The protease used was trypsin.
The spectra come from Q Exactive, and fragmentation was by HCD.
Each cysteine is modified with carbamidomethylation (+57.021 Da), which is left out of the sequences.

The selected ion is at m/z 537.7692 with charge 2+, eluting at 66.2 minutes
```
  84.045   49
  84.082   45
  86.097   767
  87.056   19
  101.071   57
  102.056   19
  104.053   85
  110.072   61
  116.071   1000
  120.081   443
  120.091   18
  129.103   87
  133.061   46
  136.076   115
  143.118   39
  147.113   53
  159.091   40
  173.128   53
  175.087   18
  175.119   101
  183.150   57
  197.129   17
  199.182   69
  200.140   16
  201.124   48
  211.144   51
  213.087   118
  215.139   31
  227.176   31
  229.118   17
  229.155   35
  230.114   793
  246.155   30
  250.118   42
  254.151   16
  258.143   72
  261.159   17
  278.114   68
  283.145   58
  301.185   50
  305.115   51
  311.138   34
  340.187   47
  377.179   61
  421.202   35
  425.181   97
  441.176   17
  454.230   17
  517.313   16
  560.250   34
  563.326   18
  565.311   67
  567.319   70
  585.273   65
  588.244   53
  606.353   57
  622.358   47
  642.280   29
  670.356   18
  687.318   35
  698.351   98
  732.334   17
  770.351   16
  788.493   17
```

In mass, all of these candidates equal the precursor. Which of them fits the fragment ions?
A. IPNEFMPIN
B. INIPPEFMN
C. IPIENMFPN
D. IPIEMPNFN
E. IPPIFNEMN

C, peptide IPIENMFPN. A count of matched b and y ions gives 4 for A, 1 for B, 6 for C, 2 for D and 2 for E.

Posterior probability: 0.95
Fragment annotation: y1+ at 133.061; y2+ at 230.114; y3+ at 377.179; b2+ at 211.144; b5+ at 567.319; b6+ at 698.351; y2-NH3+ at 213.087; a2+ at 183.150; a6+ at 670.356; PIE internal at 340.187; PIEN internal at 454.230; PIENM internal at 585.273; PIENMF internal at 732.334; imm E-H2O at 84.045; imm L/I at 86.097; imm N at 87.056; imm E at 102.056; imm M at 104.053; imm F at 120.081